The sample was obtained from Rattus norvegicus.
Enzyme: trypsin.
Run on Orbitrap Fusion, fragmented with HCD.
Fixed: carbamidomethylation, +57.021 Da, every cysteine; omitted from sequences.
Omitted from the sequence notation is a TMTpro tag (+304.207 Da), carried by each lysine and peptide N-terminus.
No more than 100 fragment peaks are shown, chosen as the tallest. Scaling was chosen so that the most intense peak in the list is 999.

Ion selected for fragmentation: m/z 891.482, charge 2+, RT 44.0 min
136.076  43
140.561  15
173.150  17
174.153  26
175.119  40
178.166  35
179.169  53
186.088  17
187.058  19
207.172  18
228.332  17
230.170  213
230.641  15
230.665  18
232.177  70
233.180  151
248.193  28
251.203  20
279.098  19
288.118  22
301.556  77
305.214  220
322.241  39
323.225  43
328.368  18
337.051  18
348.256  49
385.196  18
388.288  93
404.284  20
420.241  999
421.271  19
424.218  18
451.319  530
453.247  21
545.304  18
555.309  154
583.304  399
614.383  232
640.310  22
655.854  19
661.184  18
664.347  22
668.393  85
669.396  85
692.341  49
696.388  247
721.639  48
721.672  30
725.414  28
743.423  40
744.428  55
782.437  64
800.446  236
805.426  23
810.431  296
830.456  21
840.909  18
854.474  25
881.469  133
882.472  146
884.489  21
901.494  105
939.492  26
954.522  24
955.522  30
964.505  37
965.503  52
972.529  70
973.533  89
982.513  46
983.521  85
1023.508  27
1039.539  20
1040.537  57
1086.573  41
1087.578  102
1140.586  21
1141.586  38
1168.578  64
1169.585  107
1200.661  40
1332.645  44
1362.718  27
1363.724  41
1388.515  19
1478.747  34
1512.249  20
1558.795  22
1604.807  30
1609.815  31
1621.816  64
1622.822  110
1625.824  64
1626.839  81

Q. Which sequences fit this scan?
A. DYLNATGEYK, 99%

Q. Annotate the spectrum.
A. immonium Y 136.076, NA internal 186.088, TGE internal 288.118, whole tag 305.214, b(1) 420.241, y(1) 451.319, a(2) 555.309, b(2) 583.304, y(2) 614.383, a(3) 668.393, b(3) 696.388, y(3)-H2O 725.414, y(3) 743.423, y(4)-H2O 782.437, y(4) 800.446, b(4) 810.431, b(5) 881.469, p-H2O^2+ 882.472, y(5) 901.494, y(6)-H2O 954.522, b(6)-H2O 964.505, y(6) 972.529, b(6) 982.513, b(7) 1039.539, y(7) 1086.573, a(8) 1140.586, b(8) 1168.578, y(9) 1362.718, y(9) isotope 1363.724